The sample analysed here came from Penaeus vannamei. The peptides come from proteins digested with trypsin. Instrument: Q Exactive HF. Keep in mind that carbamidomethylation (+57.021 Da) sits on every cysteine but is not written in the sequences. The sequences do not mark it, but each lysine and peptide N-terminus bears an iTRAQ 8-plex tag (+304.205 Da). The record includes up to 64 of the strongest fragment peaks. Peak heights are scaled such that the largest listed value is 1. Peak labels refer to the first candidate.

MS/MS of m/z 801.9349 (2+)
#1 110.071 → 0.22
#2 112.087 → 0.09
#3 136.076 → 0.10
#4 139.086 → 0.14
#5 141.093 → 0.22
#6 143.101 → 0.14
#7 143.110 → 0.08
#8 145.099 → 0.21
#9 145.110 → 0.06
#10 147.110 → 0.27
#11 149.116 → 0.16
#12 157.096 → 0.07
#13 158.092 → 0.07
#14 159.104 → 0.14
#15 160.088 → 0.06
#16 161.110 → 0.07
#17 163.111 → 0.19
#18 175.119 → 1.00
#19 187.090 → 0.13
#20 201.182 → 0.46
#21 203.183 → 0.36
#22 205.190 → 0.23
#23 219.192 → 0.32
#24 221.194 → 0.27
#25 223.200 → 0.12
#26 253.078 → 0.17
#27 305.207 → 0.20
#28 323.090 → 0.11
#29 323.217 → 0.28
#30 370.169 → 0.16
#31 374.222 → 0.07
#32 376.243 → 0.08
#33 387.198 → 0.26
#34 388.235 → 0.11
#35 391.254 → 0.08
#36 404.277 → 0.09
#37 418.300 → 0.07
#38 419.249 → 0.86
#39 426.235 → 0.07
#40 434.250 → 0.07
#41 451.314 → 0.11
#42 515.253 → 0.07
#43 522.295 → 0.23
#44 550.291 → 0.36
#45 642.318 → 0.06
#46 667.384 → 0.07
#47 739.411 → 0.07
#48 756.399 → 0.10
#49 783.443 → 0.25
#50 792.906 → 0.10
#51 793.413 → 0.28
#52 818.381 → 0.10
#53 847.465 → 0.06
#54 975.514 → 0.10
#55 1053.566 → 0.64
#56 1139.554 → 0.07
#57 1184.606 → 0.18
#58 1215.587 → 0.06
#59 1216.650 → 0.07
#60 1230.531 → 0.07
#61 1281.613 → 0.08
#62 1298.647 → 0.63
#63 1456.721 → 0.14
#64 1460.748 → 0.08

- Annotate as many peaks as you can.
  - 112.087: Imm-R-NH3
- 158.092: y1-NH3
- 175.119: y1
- 370.169: y3-NH3
- 387.198: y3
- 391.254: a1
- 419.249: b1
- 426.235: int(PTVQ)
- 515.253: y4
- 522.295: a2
- 550.291: b2
- 756.399: y6
- 793.413: precursor-NH3²⁺
- 847.465: b5
- 975.514: b6
- 1053.566: y9
- 1184.606: y10
- 1216.650: b8

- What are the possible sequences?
  NMPTVQIQPDR
Confidence in the match: 99%